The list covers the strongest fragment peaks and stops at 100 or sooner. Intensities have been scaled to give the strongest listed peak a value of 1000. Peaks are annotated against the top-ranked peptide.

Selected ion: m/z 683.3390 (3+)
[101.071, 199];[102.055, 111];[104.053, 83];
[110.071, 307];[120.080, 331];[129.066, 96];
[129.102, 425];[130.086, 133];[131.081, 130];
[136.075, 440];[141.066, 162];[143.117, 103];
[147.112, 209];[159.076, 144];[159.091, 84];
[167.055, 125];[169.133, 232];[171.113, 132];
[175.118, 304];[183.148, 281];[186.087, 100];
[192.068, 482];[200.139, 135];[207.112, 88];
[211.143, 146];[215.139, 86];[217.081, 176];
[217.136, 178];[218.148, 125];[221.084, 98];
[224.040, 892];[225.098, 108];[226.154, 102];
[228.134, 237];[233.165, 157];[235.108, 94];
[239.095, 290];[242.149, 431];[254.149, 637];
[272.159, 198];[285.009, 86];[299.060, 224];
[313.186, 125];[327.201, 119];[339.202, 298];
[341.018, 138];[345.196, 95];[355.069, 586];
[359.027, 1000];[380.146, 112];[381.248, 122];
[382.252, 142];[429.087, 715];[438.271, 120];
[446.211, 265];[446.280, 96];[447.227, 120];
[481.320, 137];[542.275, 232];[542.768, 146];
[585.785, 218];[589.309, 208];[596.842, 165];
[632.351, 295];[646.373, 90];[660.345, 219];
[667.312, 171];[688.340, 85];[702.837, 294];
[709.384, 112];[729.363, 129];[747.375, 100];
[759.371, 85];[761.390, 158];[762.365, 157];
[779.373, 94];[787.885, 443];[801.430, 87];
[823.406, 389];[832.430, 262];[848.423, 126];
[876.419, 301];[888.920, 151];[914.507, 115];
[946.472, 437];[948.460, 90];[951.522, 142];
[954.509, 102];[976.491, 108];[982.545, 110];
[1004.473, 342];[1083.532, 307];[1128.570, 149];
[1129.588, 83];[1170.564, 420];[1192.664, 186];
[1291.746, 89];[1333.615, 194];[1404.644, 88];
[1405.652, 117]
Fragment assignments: 102.055 (immonium E) | 104.053 (immonium M) | 110.071 (immonium H) | 131.081 (a2) | 136.075 (immonium Y) | 141.066 (b2-H2O) | 159.076 (b2) | 159.091 (immonium W) | 175.118 (y1) | 242.149 (internal AGL) | 254.149 (b3-H2O) | 272.159 (b3) | 313.186 (internal AGLA) | 446.280 (y4) | 542.275 (y9²⁺) | 542.768 (b11-H2O²⁺) | 585.785 (y10²⁺) | 632.351 (y5) | 667.312 (y11²⁺) | 702.837 (y12²⁺) | 759.371 (y13²⁺) | 761.390 (y6) | 779.373 (y14-NH3²⁺) | 787.885 (y14²⁺) | 823.406 (y15²⁺) | 832.430 (y7) | 888.920 (y16²⁺) | 946.472 (y8) | 1083.532 (y9) | 1170.564 (y10) | 1333.615 (y11) | 1404.644 (y12) | 1405.652 (y12 iso1)
Suggested sequence: GTLMAGLAYSHNAEWGTIR (low); GTLMAGLAYSHNAEWGTLR (low)
Mass alone cannot separate the I and L versions.
Precursor neutral mass: 2046.995 Da
Likely also present: FRDAVASEQPLQVVGAINANHALLAK/4 at m/z 683.88, with 147.112 (y1) | 218.148 (y2) | 589.309 (b5) | 660.345 (b6) | 747.375 (b7) | 876.419 (b8) | 1004.473 (b9) | 1291.746 (y13)

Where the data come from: For digestion, trypsin was used. Acquisition was done on Q Exactive HF.